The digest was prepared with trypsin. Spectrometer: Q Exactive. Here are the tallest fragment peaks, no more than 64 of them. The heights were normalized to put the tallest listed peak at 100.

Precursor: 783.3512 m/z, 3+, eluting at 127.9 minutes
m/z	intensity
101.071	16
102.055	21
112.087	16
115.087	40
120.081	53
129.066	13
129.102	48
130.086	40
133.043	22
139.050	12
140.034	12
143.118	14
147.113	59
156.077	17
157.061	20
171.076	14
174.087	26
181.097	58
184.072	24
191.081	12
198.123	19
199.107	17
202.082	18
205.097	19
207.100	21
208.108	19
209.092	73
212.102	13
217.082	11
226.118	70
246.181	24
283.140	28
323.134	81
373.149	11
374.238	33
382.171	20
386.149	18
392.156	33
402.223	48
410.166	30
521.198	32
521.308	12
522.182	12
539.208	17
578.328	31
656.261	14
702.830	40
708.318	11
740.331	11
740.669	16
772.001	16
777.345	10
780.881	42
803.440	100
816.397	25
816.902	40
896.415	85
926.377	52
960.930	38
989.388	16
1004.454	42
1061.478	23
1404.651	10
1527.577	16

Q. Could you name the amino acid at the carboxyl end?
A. K, that is, lysine.

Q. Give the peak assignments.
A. 147.113 y1; 246.181 y2; 374.238 y4; 521.308 y5; 578.328 y6; 803.440 y8; 402.223 y8 2+; 1404.651 y13; 702.830 y13 2+; 780.881 y14 2+; 816.397 y15 2+; 896.415 y16 2+; 960.930 y17 2+; 1004.454 y18 2+; 1061.478 y19 2+; 740.331 y20 3+; 129.102 y1-H2O; 130.086 y1-NH3; 209.092 b2-H2O; 323.134 b3-H2O; 410.166 b4-H2O; 539.208 b5-H2O; 926.377 b8-H2O; 656.261 b11-H2O 2+; 102.055 a1; 199.107 a2; 777.345 precursor-H2O 3+; 129.066 int GA; 174.087 int NS-CO; 184.072 int NS-H2O; 198.123 int PQ-CO; 202.082 int NS; 205.097 int GF; 212.102 int PN; 217.082 int SE; 226.118 int PQ; 283.140 int PQG; 386.149 int PQC[+57.0215]; 101.071 Q immonium; 112.087 R-NH3 immonium; 120.081 F immonium; 133.043 C(cam) immonium; 740.669 y20 3+ isotope; 816.902 y15 2+ isotope

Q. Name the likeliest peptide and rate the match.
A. EPNSEC[+57.0215]ARPQC[+57.0215]SEPQGFGAVK (99%)